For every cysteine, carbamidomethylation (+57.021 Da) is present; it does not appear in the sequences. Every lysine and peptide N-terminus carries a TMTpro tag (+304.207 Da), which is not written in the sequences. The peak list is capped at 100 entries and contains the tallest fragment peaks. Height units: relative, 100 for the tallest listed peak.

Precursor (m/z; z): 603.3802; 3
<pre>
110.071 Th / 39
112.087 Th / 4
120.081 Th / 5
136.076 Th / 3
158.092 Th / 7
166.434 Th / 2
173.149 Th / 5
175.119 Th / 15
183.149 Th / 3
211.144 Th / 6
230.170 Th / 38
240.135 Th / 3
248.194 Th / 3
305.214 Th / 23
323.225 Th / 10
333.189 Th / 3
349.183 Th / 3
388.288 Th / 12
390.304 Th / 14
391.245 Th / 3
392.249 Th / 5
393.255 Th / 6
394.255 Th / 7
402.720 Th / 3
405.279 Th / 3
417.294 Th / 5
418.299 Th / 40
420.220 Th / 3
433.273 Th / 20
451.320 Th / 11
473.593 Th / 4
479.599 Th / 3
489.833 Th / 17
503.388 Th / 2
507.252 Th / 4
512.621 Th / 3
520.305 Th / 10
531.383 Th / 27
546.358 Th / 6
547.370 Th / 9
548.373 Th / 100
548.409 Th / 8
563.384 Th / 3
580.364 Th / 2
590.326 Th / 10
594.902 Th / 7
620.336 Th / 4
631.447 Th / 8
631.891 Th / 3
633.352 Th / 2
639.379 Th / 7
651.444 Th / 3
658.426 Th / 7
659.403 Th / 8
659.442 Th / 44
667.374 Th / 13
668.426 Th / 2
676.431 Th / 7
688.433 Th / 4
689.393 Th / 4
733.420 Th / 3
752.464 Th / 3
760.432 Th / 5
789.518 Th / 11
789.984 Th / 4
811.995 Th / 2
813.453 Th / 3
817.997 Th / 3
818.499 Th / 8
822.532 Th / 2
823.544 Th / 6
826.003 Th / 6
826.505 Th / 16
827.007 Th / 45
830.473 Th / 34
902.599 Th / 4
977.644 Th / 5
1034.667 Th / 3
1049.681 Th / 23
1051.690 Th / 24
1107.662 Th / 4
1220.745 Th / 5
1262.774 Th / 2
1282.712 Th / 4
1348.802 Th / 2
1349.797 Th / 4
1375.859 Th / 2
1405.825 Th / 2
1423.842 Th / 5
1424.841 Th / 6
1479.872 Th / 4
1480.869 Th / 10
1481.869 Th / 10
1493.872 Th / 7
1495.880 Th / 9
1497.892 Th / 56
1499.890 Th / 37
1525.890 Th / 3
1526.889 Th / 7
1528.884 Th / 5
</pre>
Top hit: QIKPLLSASSR [90%]
PTMs: only the fixed ones
Molecular formula: C68[13C]14H144N18[15N]4O22
Precursor error: +0.6 ppm
Share of listed intensity explained: 17%
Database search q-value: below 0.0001
From protein: E3 ubiquitin-protein ligase HUWE1 (HUWE1, Q7Z6Z7)
Position in protein: 1048-1058
Measured neutral mass: 1807.119 Da
Stretches of unproven order: none
Assignments: 175.119 -> y1, 349.183 -> y3, 420.220 -> y4, 507.252 -> y5, 620.336 -> y6, 733.420 -> y7, 830.473 -> y8, 1262.774 -> y9, 631.891 -> y9++, 1375.859 -> y10, 688.433 -> y10++, 433.273 -> b1, 546.358 -> b2, 489.833 -> b3++, 594.902 -> b5++, 651.444 -> b6++, 158.092 -> y1-NH3, 813.453 -> y8-NH3, 405.279 -> a1, 112.087 -> imm. R-NH3, 305.214 -> intact tag

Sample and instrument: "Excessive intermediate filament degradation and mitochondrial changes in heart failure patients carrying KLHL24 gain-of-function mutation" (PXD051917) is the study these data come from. Taxonomy: Homo sapiens. enzyme=trypsin. Which instrument and fragmentation? Orbitrap Exploris 480 and HCD.